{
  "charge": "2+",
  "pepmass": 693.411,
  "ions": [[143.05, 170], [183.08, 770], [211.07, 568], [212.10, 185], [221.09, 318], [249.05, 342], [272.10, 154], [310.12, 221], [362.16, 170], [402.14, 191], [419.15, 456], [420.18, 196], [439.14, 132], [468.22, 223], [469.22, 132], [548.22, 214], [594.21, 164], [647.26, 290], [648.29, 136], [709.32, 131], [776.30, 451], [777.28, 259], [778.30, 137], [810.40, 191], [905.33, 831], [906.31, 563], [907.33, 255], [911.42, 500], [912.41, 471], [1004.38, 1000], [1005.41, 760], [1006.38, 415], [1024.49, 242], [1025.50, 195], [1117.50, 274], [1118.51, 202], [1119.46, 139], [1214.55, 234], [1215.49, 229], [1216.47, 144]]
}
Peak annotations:
| m/z | ion |
|---|---|
| 911.42 | y8 |
| 249.05 | b2 |
| 221.09 | a2 |
| 1024.49 | y9 |
| 468.22 | y4 |
| 548.22 | a5 |
| 1025.50 | y9 M+1 |
| 810.40 | y7 |
| 362.16 | b3 |
| 272.10 | y2 |
| 709.32 | y6 |
Putative peptide: TFLITTLQPVPR (confidence 99%)
Modified residues: none; Elemental formula: C65H108N16O17; Explained intensity: 21%; Backbone bonds with an ion: 7 of 11; Protein: TIGR00297 family protein (Tery_3558, Q10YN1); Organism: Trichodesmium erythraeum; Measured neutral mass: 1384.807 Da

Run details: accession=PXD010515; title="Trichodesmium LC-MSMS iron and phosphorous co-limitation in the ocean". The sample was prepared from Trichodesmium erythraeum IMS101. Sample details: strain: IMS101. Digested with trypsin. Analysis was carried out on Orbitrap Fusion. Fragment tolerance: 0.5 m/z.